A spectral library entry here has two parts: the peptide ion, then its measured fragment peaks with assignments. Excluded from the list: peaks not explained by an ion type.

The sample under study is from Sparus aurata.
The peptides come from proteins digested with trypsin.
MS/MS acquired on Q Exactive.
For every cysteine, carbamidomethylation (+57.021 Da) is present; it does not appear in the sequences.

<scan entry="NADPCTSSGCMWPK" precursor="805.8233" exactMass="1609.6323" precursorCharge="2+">
<MZ>244.165 258.090 186.087 1053.448 147.113 1310.534 952.400 169.060 655.764 430.244 226.155 158.092</MZ>
<height>1.00 0.81 0.72 0.62 0.53 0.53 0.46 0.44 0.37 0.35 0.27 0.24</height>
<assignment>"y2" "internal PC" "b2" "y9" "y1" "y11" "y8" "b2-NH3" "y11 2+" "y3" "y2-H2O" "a2"</assignment>
</scan>
Posterior probability: 0.99